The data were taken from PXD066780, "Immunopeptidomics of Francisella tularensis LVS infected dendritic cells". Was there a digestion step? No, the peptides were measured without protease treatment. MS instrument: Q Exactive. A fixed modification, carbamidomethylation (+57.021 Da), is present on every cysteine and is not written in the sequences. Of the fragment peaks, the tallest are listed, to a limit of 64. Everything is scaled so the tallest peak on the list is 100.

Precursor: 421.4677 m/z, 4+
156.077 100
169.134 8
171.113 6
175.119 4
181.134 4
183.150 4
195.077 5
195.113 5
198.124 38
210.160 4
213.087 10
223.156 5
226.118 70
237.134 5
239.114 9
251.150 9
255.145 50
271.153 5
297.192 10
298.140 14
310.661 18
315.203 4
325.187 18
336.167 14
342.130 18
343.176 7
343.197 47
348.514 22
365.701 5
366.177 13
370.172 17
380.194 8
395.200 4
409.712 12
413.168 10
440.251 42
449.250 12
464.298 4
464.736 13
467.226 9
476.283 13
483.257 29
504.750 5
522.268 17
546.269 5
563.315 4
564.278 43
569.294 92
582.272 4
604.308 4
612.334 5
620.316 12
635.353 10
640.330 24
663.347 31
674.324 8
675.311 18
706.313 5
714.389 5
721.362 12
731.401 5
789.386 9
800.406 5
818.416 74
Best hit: KVDPEAPQPTHIDVH (firm)
Modified residues: none; Elemental formula: C74H115N21O24; Monoisotopic mass: 1681.8424 Da; Explained intensity: 84%; Bonds covered: 11 of 14; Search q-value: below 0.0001; Source protein: Transmembrane protein 176A (Tmem176a, Q9DCS1); Location: 12-26; Organism: Mus musculus; Observed mass: 1681.842 Da; Order not fixed by the main ion series: K1-D3, P7-Q8
Assigned peaks: 156.08 -> y(1), 255.15 -> y(2), 370.17 -> y(3), 483.26 -> y(4), 620.32 -> y(5), 310.66 -> y(5)^2+, 721.36 -> y(6), 818.42 -> y(7), 409.71 -> y(7)^2+, 522.27 -> y(9)^2+, 348.51 -> y(9)^3+, 343.20 -> b(3), 440.25 -> b(4), 569.29 -> b(5), 640.33 -> b(6), 237.13 -> y(2)-18, 800.41 -> y(7)-18, 464.74 -> y(8)-18^2+, 210.16 -> b(2)-18, 325.19 -> b(3)-18, 315.20 -> a(3), 612.33 -> a(6), 198.12 -> int(PQ-28), 213.09 -> int(DP), 223.16 -> int(HI-28), 226.12 -> int(PQ), 239.11 -> int(TH), 251.15 -> int(HI), 298.14 -> int(PEA), 336.17 -> int(PTH), 342.13 -> int(DPE), 366.18 -> int(HID), 413.17 -> int(DPEA), 449.25 -> int(PTHI), 467.23 -> int(THID), 564.28 -> int(PTHID), 663.35 -> int(PTHIDV)